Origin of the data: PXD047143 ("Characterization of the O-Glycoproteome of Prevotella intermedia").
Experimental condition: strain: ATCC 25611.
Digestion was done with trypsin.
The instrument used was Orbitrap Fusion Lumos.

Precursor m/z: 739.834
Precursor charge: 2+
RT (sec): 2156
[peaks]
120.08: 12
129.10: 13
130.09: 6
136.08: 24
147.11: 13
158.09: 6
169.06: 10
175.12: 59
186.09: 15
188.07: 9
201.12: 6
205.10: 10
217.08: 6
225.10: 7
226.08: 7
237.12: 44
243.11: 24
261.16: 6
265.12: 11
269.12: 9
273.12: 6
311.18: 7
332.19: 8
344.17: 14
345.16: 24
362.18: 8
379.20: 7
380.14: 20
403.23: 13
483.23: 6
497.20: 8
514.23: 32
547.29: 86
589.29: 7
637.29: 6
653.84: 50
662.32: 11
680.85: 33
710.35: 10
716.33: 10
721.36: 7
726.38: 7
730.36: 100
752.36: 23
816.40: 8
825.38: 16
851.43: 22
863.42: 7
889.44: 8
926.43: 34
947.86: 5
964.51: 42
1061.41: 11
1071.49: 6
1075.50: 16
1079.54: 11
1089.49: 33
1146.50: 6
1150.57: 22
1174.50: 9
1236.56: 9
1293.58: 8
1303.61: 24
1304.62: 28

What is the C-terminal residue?
Lysine, symbol K.

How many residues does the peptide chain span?
The peptide has 13 residues.

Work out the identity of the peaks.
147.11 y1 +K
379.20 y3 +TM
547.29 y5 +PA
662.32 y6 +D
825.38 y7 +Y
926.43 y8 +T
1089.49 y9 +Y
1236.56 y10 +F
1293.58 y11 +G
186.09 b2 +AN
243.11 b3 +G
129.10 y1-H2O
130.09 y1-NH3
1071.49 y9-H2O
169.06 b2-NH3
225.10 b3-H2O
226.08 b3-NH3
158.09 a2
380.14 TYD internal
120.08 Imm-F
136.08 Imm-Y

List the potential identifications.
ANGFYTYDPATMK
Chance of being right: 99%
Other possibilities: none found

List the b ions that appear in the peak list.
b2 and b3.

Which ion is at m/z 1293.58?
m/z 1293.58 represents y11, namely the last 11 residues (GFYTYDPATMK), charge 1+.

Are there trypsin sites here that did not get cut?
None present.

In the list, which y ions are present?
y1, y3, y5, y6, y7, y8, y9, y10 and y11.